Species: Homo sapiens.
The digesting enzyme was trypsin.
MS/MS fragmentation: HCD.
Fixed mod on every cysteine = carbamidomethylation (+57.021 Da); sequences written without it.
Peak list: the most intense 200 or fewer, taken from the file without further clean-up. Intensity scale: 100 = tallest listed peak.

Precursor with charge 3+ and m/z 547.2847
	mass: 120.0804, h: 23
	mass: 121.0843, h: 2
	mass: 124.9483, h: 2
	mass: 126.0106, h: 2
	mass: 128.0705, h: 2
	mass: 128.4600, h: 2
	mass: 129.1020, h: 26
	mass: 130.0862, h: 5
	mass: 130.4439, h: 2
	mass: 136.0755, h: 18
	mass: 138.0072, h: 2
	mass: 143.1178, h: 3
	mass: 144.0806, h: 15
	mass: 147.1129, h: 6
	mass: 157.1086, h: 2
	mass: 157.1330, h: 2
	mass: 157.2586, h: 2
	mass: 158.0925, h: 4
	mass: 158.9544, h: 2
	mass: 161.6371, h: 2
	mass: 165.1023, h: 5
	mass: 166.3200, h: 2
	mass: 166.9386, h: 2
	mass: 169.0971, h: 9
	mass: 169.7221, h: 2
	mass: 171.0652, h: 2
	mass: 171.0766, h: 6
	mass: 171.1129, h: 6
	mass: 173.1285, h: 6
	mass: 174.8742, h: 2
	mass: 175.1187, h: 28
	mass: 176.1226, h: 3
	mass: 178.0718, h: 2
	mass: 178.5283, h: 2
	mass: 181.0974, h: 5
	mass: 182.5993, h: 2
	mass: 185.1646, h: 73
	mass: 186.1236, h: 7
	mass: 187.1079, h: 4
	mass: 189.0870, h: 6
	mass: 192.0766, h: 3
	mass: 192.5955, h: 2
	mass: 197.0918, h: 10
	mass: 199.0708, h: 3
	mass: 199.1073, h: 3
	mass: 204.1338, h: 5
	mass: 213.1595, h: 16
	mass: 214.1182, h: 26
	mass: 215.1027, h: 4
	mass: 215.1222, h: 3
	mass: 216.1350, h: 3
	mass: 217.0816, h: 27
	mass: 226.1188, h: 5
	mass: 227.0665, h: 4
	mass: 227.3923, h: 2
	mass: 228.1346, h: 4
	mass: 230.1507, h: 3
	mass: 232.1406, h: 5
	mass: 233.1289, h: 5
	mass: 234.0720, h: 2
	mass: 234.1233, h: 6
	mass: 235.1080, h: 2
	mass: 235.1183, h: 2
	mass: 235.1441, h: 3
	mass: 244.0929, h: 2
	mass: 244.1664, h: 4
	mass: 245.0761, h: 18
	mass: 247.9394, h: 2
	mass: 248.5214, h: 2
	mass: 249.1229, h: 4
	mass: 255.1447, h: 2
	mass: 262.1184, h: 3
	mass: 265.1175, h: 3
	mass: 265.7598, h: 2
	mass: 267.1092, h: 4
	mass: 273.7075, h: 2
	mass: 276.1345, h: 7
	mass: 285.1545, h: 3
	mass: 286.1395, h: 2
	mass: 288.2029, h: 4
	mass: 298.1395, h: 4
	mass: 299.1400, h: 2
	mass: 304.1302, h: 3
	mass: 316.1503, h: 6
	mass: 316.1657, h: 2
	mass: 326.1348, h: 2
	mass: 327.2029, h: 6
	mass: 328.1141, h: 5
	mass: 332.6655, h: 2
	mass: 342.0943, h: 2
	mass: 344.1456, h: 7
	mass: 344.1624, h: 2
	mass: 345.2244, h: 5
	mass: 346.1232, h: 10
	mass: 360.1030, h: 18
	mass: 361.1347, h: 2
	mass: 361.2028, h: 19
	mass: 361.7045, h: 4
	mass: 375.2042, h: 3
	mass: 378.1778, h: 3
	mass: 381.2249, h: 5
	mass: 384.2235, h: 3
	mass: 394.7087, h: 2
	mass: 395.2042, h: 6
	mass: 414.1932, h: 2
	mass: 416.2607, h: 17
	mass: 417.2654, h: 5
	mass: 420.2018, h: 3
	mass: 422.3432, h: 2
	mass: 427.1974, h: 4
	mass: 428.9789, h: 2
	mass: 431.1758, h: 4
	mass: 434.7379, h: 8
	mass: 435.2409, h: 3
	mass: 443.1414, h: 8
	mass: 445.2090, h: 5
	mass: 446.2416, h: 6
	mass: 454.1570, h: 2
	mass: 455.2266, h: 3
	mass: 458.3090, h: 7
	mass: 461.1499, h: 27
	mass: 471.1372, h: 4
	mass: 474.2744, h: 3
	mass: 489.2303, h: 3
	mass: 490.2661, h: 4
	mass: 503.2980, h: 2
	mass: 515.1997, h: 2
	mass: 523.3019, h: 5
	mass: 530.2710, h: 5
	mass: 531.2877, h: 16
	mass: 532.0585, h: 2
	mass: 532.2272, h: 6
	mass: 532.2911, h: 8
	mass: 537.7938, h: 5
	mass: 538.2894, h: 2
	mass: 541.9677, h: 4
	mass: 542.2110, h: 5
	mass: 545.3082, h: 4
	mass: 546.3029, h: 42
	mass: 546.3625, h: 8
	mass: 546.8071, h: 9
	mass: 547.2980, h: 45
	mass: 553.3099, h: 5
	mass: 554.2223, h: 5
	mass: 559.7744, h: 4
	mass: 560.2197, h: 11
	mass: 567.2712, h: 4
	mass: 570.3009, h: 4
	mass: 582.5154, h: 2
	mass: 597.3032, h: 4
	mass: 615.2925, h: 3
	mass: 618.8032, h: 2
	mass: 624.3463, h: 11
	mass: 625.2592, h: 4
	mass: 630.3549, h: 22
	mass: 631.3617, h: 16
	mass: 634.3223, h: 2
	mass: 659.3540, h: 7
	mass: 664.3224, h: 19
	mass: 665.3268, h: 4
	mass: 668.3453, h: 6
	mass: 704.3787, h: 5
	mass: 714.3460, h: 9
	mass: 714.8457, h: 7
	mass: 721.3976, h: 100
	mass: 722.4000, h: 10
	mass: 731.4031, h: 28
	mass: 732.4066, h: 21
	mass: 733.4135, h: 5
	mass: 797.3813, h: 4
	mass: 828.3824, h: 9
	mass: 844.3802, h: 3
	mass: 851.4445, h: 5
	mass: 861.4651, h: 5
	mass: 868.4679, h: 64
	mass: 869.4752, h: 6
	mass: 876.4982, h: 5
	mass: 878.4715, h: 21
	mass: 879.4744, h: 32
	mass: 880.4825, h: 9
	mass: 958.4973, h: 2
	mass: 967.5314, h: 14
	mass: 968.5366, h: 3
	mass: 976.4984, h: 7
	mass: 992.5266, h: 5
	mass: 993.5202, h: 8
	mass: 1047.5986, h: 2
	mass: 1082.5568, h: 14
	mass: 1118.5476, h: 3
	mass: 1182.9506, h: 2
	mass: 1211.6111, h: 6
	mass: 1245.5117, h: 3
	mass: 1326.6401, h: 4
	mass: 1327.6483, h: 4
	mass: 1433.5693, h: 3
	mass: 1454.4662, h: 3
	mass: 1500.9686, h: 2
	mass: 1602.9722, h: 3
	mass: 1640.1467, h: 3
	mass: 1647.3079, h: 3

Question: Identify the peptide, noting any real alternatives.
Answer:
* LVTDEDVFPTKYGR	0.99

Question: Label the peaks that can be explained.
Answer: 175.1187 [y1 +R]; 232.1406 [y2 +G]; 395.2042 [y3 +Y]; 523.3019 [y4 +K]; 624.3463 [y5 +T]; 721.3976 [y6 +P]; 361.2028 [y6++]; 868.4679 [y7 +F]; 434.7379 [y7++]; 967.5314 [y8 +V]; 1082.5568 [y9 +D]; 1211.6111 [y10 +E]; 1326.6401 [y11 +D]; 714.3460 [y12++ +T]; 213.1595 [b2 +LV]; 157.1086 [y1-H2O]; 158.0925 [y1-NH3]; 378.1778 [y3-NH3]; 704.3787 [y6-NH3]; 851.4445 [y7-NH3]; 597.3032 [y10-H2O++]; 185.1646 [a2]; 171.1129 [int PT-CO]; 181.0974 [int PT-H2O]; 187.1079 [int DV-CO]; 189.0870 [int TD-CO]; 199.0708 [int TD-H2O]; 199.1073 [int PT]; 215.1027 [int DV]; 217.0816 [int TD]; 227.0665 [int DE-H2O]; 230.1507 [int TK]; 245.0761 [int DE]; 298.1395 [int VTD-H2O]; 316.1503 [int VTD]; 326.1348 [int EDV-H2O]; 327.2029 [int PTK]; 328.1141 [int TDE-H2O]; 342.0943 [int DED-H2O]; 344.1456 [int EDV]; 346.1232 [int TDE]; 360.1030 [int DED]; 461.1499 [int TDED]; 474.2744 [int FPTK]; 490.2661 [int PTKY]; 120.0804 [immonium F]; 136.0755 [immonium Y]; 121.0843 [immonium F M+1]; 176.1226 [y1 M+1]; 361.7045 [y6++ M+1]; 435.2409 [y7++ M+1]; 714.8457 [y12++ M+1]; 722.4000 [y6 M+1]; 869.4752 [y7 M+1]; 968.5366 [y8 M+1]; 1327.6483 [y11 M+1]